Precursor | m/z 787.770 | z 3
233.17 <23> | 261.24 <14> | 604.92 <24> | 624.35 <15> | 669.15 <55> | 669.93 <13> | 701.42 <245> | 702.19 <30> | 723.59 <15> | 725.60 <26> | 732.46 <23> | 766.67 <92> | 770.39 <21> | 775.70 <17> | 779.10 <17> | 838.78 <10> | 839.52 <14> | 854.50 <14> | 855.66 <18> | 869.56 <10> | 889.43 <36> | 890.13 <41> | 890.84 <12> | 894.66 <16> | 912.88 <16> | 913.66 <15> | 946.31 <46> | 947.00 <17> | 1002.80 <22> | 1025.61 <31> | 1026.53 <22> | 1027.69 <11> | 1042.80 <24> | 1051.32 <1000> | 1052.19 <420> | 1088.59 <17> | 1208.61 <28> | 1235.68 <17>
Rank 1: M[Oxidation]LPIITNLIKPDAAMVSYINK [almost certain]
Mods: oxidation on M1
Elemental formula: C107H181N25O30S2
Monoisotopic mass: 2360.2848 Da
Intensity explained: 60%
Neutral mass: 2360.288 Da
Order not shown by the fragments: M1-L2, T6-L8, P11-K21
What each peak is: {"233.17": "a2", "604.92": "y11^2+", "701.42": "y19^3+", "725.60": "y13^2+", "889.43": "y16^2+", "946.31": "y17^2+", "1002.80": "y18^2+", "1025.61": "b9", "1026.53": "b9 isotope", "1051.32": "y19^2+ or b19^2+", "1208.61": "y11"}

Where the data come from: The study covers Bathymodiolus thermophilus and Bathymodiolus azoricus. The sample: material: gill tissue. The proteins underwent trypsin digestion. Low-resolution MS/MS; allow 0.5 m/z on fragment masses.